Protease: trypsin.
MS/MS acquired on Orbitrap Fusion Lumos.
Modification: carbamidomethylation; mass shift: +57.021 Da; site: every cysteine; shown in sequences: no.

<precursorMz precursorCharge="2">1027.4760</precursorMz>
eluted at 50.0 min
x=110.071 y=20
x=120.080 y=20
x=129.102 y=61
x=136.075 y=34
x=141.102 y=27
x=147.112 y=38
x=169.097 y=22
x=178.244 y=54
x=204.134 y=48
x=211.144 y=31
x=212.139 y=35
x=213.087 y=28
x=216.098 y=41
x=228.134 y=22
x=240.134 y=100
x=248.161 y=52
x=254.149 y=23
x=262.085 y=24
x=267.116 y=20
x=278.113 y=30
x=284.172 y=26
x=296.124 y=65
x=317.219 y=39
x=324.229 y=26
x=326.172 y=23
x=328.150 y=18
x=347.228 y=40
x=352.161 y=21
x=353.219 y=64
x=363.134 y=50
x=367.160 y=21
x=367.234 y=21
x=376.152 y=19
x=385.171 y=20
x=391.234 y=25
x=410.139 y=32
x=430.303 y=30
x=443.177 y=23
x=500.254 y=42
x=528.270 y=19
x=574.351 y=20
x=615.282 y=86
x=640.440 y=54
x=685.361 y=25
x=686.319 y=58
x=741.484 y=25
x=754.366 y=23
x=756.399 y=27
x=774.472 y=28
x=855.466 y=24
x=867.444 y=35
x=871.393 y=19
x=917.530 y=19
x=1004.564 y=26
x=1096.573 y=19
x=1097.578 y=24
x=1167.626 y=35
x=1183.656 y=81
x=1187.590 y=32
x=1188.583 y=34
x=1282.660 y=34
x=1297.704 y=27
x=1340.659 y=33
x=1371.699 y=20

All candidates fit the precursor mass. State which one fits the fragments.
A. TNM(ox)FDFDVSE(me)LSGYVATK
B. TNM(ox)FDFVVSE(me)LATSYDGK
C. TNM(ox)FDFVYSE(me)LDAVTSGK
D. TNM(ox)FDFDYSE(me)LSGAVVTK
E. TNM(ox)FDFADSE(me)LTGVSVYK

The peptide is TNM(ox)FDFDYSE(me)LSGAVVTK (D). Match counts for b and y ions: 6 for A, 5 for B, 5 for C, 11 for D and 5 for E.

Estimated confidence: highly likely
Annotated peaks:
m/z 147.112: y1
m/z 248.161: y2
m/z 347.228: y3
m/z 574.351: y6
m/z 774.472: y8
m/z 917.530: y9
m/z 1004.564: y10
m/z 1167.626: y11
m/z 1282.660: y12
m/z 216.098: b2
m/z 363.134: b3
m/z 129.102: y1-H2O
m/z 228.134: internal GAV
m/z 410.139: internal M(ox)FD
m/z 120.080: F immonium
m/z 136.075: Y immonium